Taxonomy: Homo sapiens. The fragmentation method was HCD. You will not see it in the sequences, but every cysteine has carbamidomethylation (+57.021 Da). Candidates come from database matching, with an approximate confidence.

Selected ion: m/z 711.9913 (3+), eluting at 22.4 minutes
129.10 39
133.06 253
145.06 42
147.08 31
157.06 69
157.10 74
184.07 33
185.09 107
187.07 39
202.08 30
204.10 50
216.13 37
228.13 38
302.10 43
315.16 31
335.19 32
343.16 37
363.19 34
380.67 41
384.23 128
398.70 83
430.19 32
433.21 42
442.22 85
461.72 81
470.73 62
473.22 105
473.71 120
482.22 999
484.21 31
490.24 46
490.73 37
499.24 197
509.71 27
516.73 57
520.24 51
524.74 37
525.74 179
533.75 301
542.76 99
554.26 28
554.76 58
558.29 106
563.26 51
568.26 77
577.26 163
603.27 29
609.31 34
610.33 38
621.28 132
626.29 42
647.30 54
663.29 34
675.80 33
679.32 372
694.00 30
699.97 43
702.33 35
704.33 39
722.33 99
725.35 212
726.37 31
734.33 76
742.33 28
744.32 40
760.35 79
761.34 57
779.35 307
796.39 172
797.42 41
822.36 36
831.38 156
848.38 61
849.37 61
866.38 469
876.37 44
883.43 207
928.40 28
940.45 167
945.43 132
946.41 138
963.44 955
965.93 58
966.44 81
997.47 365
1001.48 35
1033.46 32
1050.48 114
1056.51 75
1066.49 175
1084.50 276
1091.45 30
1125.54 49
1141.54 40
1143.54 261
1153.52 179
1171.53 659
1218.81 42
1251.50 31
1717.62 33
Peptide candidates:
* VQRPEDASGGSSPSGTSKSDAN (prob. 0.99)
PTMs: none; Molecular formula: C83H136N28O38; Calculated mass: 2132.9570 Da; Precursor mass error: -2.3 ppm; Share of listed intensity explained: 80%; Bonds covered: 16 of 21; Precursor neutral mass: 2132.952 Da
Assignments:
mz,ion
133.06,y1
204.10,y2
621.28,y6
722.33,y7
779.35,y8
866.38,y9
963.44,y10
482.22,y10^2+
1050.48,y11
525.74,y11^2+
228.13,b2
384.23,b3
610.33,b5
725.35,b6
363.19,b6^2+
796.39,b7
398.70,b7^2+
883.43,b8
442.22,b8^2+
940.45,b9
470.73,b9^2+
997.47,b10
499.24,b10^2+
1084.50,b11
542.76,b11^2+
1171.53,b12
965.93,b20^2+
187.07,y2-17
302.10,y3-17
603.27,y6-18
704.33,y7-18
761.34,y8-18
848.38,y9-18
849.37,y9-17
945.43,y10-18
946.41,y10-17
473.22,y10-18^2+
473.71,y10-17^2+
516.73,y11-18^2+
433.21,b8-18^2+
461.72,b9-18^2+
490.24,b10-18^2+
1066.49,b11-18
533.75,b11-18^2+
1153.52,b12-18
577.26,b12-18^2+
1056.51,a11
1143.54,a12
145.06,internal SG
157.10,internal SP-28
184.07,internal SGG-18
185.09,internal SP
202.08,internal SGG
216.13,internal SK
343.16,internal PSGT
558.29,internal PSGTSK